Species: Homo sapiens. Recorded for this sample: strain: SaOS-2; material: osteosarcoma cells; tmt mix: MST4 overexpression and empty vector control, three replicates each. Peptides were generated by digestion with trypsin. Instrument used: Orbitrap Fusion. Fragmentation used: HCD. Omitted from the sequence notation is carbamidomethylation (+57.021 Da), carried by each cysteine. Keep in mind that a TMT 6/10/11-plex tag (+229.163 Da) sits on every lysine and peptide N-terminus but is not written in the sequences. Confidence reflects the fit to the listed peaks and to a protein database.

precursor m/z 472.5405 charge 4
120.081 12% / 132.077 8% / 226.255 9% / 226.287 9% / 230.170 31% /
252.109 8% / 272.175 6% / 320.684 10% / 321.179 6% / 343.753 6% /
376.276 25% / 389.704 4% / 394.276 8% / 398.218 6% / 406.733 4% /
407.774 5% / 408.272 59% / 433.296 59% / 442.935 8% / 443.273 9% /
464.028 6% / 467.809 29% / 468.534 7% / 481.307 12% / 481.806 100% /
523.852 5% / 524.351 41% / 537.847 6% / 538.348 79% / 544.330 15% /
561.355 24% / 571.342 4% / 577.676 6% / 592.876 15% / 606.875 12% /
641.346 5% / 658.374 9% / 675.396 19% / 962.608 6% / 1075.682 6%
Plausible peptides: {"VKEFLHNQGK": "99%"}
Mods: only the fixed ones | Elemental formula: C78[13C]12H146N19[15N]3O21 | Theoretical neutral mass: 1886.1347 Da | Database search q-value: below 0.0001 | Taxon: Homo sapiens | Measured neutral mass: 1886.133 Da
Peak identities:
* 376.28 = y1
* 433.30 = y2
* 561.36 = y3
* 675.40 = y4
* 406.73 = y5^2
* 343.75 = b2^2
* 408.27 = b3^2
* 962.61 = b4
* 481.81 = b4^2
* 1075.68 = b5
* 538.35 = b5^2
* 606.88 = b6^2
* 442.94 = b7^3
* 544.33 = y3-17
* 658.37 = y4-17
* 398.22 = y5-17^2
* 252.11 = internal HN
* 120.08 = immonium F
* 230.17 = cleaved tag
* 443.27 = b7^3 iso1